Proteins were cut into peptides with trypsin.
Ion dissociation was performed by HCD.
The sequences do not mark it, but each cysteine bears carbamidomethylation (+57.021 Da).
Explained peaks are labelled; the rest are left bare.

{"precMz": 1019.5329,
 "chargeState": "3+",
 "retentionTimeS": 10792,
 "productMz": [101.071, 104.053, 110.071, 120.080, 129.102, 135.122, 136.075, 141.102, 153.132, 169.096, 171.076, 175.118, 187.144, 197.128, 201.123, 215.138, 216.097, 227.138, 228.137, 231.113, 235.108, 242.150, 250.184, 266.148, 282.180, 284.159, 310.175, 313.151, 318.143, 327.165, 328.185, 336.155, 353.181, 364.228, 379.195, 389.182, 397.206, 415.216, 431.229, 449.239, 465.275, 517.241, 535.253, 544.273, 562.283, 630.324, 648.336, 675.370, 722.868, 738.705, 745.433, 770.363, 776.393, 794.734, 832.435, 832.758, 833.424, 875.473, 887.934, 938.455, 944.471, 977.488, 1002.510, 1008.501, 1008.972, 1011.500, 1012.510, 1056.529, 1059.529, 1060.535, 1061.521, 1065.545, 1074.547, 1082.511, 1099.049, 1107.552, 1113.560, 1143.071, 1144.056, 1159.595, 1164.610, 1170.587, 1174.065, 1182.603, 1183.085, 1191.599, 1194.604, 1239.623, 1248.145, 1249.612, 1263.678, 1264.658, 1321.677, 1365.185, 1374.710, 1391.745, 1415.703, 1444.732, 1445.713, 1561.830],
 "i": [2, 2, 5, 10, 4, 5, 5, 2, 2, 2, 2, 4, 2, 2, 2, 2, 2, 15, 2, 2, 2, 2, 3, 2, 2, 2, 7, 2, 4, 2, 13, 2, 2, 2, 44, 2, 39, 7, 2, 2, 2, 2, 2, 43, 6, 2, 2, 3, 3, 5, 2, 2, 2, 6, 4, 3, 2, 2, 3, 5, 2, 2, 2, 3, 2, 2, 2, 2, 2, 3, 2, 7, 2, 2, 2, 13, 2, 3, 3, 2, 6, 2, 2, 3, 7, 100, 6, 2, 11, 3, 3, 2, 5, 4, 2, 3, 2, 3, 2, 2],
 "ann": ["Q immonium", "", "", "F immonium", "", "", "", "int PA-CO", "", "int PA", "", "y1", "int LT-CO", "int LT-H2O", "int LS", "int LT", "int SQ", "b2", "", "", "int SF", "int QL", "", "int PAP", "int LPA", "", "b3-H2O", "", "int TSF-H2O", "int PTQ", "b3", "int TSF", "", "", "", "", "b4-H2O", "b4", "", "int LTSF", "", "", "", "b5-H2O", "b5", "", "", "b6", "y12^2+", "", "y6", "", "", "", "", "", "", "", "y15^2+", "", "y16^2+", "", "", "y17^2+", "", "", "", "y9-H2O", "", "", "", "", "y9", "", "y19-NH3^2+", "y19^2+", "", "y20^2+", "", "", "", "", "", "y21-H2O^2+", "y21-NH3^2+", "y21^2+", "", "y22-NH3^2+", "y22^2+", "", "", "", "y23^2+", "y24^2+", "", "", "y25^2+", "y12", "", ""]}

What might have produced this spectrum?
[+42.0106]-ALTSFLPAPTQLSQDQLEAEEKARSQR
P(correct): 90%

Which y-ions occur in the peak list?
y1, y6, y9, y12, y15, y16, y17, y19, y20, y21, y22, y23, y24 and y25.

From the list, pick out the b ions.
b2, b3, b4, b5 and b6.